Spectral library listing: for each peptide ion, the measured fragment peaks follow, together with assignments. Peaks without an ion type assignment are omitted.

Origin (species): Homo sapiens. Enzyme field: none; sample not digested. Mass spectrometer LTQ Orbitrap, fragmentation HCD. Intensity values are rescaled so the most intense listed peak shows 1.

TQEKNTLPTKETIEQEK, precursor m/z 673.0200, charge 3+
[129.102]=1.000 y1-18
[147.112]=0.224 y1
[230.112]=0.541 b2
[258.144]=0.227 y2-18
[359.154]=0.171 b3
[386.202]=0.143 y3-18
[502.764]=0.173 y8^2+
[533.253]=0.188 y4
[601.814]=0.827 y10^2+
[646.336]=0.185 y5
[667.015]=0.410 parent-18^3+
[702.338]=0.340 b6
[747.387]=0.529 y6
[765.905]=0.230 y13^2+
[797.409]=0.167 b7-18
[815.423]=0.599 b7
[829.948]=0.273 y14^2+
[858.419]=0.147 y7-18
[876.426]=0.780 y7
[885.463]=0.185 y15-18^2+
[885.961]=0.241 y15-17^2+
[894.469]=0.634 y15^2+
[894.969]=0.780 y15^2+ 13C
[1004.524]=0.294 y8
[1105.569]=0.247 y9
[1202.622]=0.872 y10
Conf.: firm

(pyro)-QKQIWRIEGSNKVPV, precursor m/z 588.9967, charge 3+
[215.138]=1.000 y2
[222.122]=0.040 b2-18
[240.133]=0.110 b2
[350.181]=0.047 b3-18
[368.192]=0.067 b3
[453.281]=0.034 a4
[481.275]=0.061 b4
[642.856]=0.031 y11^2+
[662.343]=0.046 b11^2+
[717.877]=0.101 b12-17^2+
[726.390]=0.180 b12^2+
[766.917]=0.208 b13-18^2+
[775.923]=0.360 b13^2+
[1065.579]=0.052 b8
[1323.675]=0.062 b11
Conf.: firm

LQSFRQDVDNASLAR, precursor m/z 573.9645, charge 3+
[120.080]=0.183 immonium F
[225.122]=0.072 b2-17
[242.149]=0.139 b2
[446.271]=0.153 y4
[517.308]=0.089 y5
[631.350]=0.166 y6
[696.352]=0.075 y12^2+
[731.353]=0.104 y13-17^2+
[739.868]=1.000 y13^2+
[746.377]=0.144 y7
[795.384]=0.170 y14-17^2+
[803.897]=0.217 y14^2+
Conf.: firm

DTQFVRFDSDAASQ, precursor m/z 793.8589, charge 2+
[120.080]=0.131 immonium F
[130.049]=0.462 y1-17
[147.076]=0.782 y1
[189.086]=0.091 a2
[199.070]=0.244 b2-18
[216.097]=0.178 y2-18
[217.081]=0.395 b2
[230.112]=0.052 int. TQ
[234.107]=1.000 y2
[287.134]=0.113 y3-18
[305.144]=0.096 y3
[327.128]=0.151 b3-18
[345.139]=0.144 b3
[492.207]=0.119 b4
[641.784]=0.056 b11^2+
[747.379]=0.119 b6
[894.442]=0.063 b7
[996.432]=0.131 y9
[1009.470]=0.295 b8
[1095.500]=0.090 y10
[1096.502]=0.174 b9
[1211.526]=0.736 b10
[1242.566]=0.104 y11
[1282.564]=0.425 b11
[1325.606]=0.469 a12
[1353.601]=0.595 b12
[1412.641]=0.121 a13
[1422.622]=0.100 b13-18
[1423.622]=0.123 b13-18 13C
[1440.632]=0.209 b13
Conf.: firm